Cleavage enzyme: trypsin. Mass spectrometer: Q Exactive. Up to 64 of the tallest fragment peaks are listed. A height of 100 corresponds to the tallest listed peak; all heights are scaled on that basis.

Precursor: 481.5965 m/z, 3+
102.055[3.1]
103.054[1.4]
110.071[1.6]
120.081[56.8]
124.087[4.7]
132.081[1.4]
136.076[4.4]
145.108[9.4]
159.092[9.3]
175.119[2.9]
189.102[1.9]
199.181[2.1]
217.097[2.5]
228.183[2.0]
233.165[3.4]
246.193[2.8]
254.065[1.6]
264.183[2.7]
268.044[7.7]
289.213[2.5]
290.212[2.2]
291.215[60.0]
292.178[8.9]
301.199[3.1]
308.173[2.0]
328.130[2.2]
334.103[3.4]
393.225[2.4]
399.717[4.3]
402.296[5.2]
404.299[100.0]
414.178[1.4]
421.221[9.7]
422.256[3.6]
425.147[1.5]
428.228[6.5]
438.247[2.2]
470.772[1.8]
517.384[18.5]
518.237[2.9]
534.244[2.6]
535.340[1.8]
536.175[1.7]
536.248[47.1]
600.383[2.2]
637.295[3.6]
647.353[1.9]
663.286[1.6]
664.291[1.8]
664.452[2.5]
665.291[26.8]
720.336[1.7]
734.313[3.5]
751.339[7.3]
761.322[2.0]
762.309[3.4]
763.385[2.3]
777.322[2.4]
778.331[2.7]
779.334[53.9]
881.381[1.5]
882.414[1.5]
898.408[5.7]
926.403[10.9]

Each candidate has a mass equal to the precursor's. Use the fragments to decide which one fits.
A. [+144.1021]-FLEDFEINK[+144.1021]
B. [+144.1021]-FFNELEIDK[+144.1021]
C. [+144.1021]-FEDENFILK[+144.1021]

Choose C, [+144.1021]-FEDENFILK[+144.1021].

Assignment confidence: confident, 99%
Marked peaks: y(1) at 291.215 | y(2) at 404.299 | y(3) at 517.384 | y(4) at 664.452 | b(1) at 292.178 | b(2) at 421.221 | b(3) at 536.248 | b(4) at 665.291 | b(5) at 779.334 | b(6) at 926.403 | b(3)-H2O at 518.237 | b(5)-H2O at 761.322 | b(5)-NH3 at 762.309 | a(1) at 264.183 | a(2) at 393.225 | a(4) at 637.295 | a(5) at 751.339 | a(6) at 898.408 | Imm-E at 102.055 | Imm-F at 120.081 | cleaved tag at 145.108